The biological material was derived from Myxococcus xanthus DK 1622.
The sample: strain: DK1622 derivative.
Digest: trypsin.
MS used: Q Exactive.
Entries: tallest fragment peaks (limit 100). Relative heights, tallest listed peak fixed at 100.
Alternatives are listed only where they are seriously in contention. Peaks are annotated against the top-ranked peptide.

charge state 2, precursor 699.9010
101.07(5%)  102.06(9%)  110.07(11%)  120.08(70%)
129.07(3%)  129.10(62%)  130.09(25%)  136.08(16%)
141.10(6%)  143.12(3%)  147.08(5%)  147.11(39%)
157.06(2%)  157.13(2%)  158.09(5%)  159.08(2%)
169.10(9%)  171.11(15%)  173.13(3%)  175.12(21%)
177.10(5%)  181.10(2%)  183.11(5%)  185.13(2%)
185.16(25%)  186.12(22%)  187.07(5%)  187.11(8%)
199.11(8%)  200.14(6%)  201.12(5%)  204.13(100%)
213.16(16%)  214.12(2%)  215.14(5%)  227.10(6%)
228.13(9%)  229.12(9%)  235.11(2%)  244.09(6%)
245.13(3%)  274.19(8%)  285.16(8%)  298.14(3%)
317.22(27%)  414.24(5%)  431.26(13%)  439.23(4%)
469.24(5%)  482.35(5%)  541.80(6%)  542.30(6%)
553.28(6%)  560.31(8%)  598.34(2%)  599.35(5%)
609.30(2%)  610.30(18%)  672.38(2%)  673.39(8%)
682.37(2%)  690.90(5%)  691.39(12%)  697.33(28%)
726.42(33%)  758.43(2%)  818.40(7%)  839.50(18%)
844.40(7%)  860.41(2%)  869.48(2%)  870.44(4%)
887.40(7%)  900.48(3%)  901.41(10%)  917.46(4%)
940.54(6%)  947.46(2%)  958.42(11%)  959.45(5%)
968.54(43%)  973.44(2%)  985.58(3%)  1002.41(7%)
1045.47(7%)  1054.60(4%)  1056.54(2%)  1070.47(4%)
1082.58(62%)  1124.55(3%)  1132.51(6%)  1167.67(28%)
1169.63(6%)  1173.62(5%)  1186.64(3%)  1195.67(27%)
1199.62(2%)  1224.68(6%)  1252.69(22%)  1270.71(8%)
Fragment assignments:
147.11,y1
204.13,y2
317.22,y3
431.26,y4
560.31,y5
673.39,y6
917.46,y8
1186.64,y10
213.16,b2
482.35,b4
726.42,b6
839.50,b7
968.54,b8
1082.58,b9
541.80,b9^2
1195.67,b10
598.34,b10^2
1252.69,b11
129.10,y1-18
130.09,y1-17
186.12,y2-18
187.11,y2-17
414.24,y4-17
542.30,y5-18
185.16,a2
1167.67,a10
690.90,p-18^2
691.39,p-17^2
143.12,LG-28 internal
171.11,LG internal
200.14,NL-28 internal
201.12,DI-28 internal
228.13,NL internal
229.12,DI internal
244.09,EN internal
285.16,NLG internal
102.06,immonium E
Call: VILREDIENLGK
Confidence in the match: 99%
Modifications: none | Calculated monoisotopic mass: 1397.7878 Da | Bond coverage: 8 of 11 | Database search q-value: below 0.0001 | Protein match: Large ribosomal subunit protein bL9 (rplI, Q1D289) | Precursor neutral mass: 1397.787 Da | Order taken from the database: V1-I2, L3-R4, E5-D6